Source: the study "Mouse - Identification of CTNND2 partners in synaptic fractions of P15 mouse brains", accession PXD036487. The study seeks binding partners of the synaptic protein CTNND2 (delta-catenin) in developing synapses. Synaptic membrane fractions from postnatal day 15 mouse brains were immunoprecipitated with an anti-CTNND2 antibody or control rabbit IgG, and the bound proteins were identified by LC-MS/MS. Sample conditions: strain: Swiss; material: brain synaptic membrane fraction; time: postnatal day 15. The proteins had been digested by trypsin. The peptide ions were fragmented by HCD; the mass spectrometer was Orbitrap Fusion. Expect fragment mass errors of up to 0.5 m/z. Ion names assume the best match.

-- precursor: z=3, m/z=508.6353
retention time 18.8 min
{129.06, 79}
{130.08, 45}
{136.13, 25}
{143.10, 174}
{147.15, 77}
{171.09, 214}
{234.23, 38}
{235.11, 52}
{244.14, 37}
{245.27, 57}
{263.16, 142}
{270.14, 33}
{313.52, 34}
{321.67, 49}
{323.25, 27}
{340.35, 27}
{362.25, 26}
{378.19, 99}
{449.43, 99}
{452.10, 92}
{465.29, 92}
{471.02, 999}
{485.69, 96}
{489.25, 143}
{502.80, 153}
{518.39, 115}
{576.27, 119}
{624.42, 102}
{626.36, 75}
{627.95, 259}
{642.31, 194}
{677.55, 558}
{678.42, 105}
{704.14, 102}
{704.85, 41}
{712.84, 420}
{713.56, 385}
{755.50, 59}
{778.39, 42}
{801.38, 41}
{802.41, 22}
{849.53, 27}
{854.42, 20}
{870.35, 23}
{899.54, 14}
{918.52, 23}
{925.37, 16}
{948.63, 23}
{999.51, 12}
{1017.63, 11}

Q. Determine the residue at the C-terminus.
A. K, lysine.

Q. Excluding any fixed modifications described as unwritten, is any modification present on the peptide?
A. No.

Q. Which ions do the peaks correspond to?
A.
- 129.06: y1-H2O
- 143.10: a2
- 147.15: y1
- 171.09: b2
- 234.23: y2
- 245.27: y5(2+)
- 263.16: b5(2+)
- 270.14: b3
- 362.25: b7(2+)
- 378.19: b11(3+)
- 452.10: y13(3+)
- 489.25: y5
- 502.80: precursor-H2O(3+)
- 518.39: b10(2+)
- 576.27: y6
- 626.36: b6
- 627.95: y12(2+)
- 677.55: y13(2+)
- 704.14: y14-H2O(2+)
- 712.84: y14(2+)
- 801.38: y8
- 802.41: y8 M+1
- 948.63: b9
- 999.51: y10
- 1017.63: b10-H2O

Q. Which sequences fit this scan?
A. VAVVRTPPKSPSASK
Certainty: 99%
Close rivals: none

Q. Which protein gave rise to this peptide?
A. Microtubule-associated protein tau (Mapt, P10637), residues 518 to 532.

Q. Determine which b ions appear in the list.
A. b2, b3, b5, b6, b7, b9, b10 and b11.

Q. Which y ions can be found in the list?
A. y1, y2, y5, y6, y8, y10, y12, y13 and y14.